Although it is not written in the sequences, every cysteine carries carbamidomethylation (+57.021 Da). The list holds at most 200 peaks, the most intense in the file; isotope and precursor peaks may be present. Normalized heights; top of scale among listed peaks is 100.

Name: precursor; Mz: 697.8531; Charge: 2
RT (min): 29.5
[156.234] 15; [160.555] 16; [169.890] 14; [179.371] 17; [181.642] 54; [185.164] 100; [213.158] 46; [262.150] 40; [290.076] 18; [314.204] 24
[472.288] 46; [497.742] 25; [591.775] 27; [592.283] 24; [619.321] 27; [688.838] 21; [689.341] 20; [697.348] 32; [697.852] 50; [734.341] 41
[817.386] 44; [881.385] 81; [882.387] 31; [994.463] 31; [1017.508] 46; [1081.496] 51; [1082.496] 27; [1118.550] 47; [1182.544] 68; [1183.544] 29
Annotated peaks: 262.150 [y2], 472.288 [y4], 619.321 [y5], 734.341 [y6], 881.385 [y7], 994.463 [y8], 1081.496 [y9], 1182.544 [y10], 591.775 [y10++], 213.158 [b2], 314.204 [b3], 817.386 [y7-CH4SO], 1118.550 [y10-CH4SO], 185.164 [a2], 688.838 [precursor-H2O++], 697.852 [precursor++], 689.341 [precursor-H2O++ isotope], 882.387 [y7 isotope], 1082.496 [y9 isotope], 1183.544 [y10 isotope]
Proposed peptide: LVTSIM(+15.99)DM(+15.99)PISR (99%)
Formula: C58H103N15O20S2
Monoisotopic mass: 1393.6945 Da
Precursor mass error: -2.1 ppm
Explained intensity: 76%
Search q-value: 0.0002
Source protein: Sorting nexin MVP1 (MVP1, P40959)
Species: Saccharomyces cerevisiae
Measured neutral mass: 1393.692 Da
Order not fixed by the main ion series: L1-V2, P9-I10, S11-R12

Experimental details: The sample originates from Saccharomyces cerevisiae. Conditions of this sample: strain: BY4741; material: isolated vacuoles; genotype: wild type; time: stationary phase. Digestion protease: trypsin. Tandem mass spectra were obtained on Orbitrap Eclipse by means of HCD fragmentation.